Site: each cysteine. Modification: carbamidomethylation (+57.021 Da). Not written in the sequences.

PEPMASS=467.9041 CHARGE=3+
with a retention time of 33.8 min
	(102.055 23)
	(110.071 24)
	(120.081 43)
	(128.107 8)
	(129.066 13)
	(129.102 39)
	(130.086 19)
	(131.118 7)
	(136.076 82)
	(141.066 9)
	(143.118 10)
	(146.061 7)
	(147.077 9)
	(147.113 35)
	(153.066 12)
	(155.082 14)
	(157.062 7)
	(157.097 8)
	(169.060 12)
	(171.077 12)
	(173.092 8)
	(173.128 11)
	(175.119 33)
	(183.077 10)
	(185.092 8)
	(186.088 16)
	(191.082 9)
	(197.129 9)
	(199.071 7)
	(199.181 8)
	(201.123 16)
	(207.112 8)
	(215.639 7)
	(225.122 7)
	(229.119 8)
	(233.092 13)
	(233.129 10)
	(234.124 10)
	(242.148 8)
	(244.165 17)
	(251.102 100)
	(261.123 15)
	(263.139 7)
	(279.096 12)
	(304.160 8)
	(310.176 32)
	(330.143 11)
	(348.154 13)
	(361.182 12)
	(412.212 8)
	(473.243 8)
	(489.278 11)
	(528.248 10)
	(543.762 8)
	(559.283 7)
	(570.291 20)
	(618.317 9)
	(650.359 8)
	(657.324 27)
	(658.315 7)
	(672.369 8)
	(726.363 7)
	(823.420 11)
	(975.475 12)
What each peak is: 102.055 is imm(E); 169.060 is b2-NH3; 175.119 is y1; 186.088 is b2; 304.160 is y2; 361.182 is y3; 489.278 is y4; 543.762 is y9-NH3(2+); 618.317 is y5; 975.475 is y8
Rank 1: GQLQDELEKGER
Estimated confidence: high
Next best: none in contention
PTMs: none; Mass error: +0.6 ppm; Bond coverage: 7 of 11; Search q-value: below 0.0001; Taxon: Homo sapiens; Neutral mass: 1400.690 Da; Order taken from the database: G1-Q2, L3-Q4, D5-L7

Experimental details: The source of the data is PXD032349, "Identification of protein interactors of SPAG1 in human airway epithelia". Species of origin: Homo sapiens. The sample was digested using trypsin. Fragmentation by HCD; spectra measured on Q Exactive HF.